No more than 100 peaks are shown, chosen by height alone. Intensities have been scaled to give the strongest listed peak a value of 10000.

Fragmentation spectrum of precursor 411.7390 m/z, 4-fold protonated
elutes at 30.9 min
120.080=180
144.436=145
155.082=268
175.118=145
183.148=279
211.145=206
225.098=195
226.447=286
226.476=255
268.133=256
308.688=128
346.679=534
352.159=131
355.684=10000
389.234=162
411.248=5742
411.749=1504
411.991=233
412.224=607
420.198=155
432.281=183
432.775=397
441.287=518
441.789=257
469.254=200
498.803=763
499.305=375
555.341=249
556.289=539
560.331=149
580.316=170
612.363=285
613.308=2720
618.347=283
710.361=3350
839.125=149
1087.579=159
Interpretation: PSHVNLDQIVIRPR - 0.90
Modified residues: none
Formula: C72H122N24O20
Calculated mass: 1642.9267 Da
Matched intensity: 10%
Stretches of unproven order: P1-V4, Q8-P13
Peak annotations:
175.118 y1+
441.287 y7++
498.803 y8++
555.341 y9++
612.363 y10++
268.133 b5++
432.775 y7-NH3++
441.789 y7++ isotope
499.305 y8++ isotope

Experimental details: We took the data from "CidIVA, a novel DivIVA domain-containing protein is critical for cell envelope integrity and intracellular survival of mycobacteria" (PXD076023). Sample conditions: organism: Mycobacterium smegmatis; material: cell lysate immunoprecipitate; treatment: anti-FLAG pull-down; time: 12 h growth. Enzymatic digestion was performed using trypsin. Instrument used: orbitrap. Fragmentation used: HCD.